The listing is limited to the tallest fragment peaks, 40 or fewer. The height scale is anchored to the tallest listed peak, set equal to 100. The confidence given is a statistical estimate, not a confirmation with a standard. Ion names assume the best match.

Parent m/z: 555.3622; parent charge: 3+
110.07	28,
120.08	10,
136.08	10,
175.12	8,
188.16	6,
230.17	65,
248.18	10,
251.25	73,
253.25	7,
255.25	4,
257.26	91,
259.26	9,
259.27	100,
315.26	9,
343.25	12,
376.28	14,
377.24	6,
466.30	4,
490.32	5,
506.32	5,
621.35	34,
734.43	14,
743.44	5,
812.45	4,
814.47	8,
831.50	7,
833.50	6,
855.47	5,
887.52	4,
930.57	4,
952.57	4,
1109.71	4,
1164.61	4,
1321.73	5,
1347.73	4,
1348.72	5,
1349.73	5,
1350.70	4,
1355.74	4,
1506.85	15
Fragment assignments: tag ion = 230.17; y1+ = 376.28; imm(F) = 120.08; b1+ = 377.24; b2+ = 490.32
Best hit: [+229.1629]-FILAEQK[+229.1629]K[+229.1629] (prob. 90%)
Modifications: a TMT 6/10/11-plex tag on the N-terminus, a TMT 6/10/11-plex tag on K7 and a TMT 6/10/11-plex tag on K8
Precursor error: +0.4 ppm
Share of listed intensity explained: 16%
Bond coverage: 3 of 7
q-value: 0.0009
Protein: fructose-bisphosphatase (MGAL_10B059174, A0A8B6FY69)
Protein positions: 19-26
Taxon: Mytilus galloprovincialis

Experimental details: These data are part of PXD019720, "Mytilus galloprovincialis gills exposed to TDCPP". The biological source of the sample is Mytilus galloprovincialis. The sample: run type: fraction series; material: gills; mixed conditions: control, solvent control (acetone) and TDCPP 10 µg/L at 7 and 28 days; extract: high pH reversed-phase peptide fraction; fraction: fraction 7. Digestion protease: trypsin. The instrument in this experiment was LTQ Orbitrap Elite.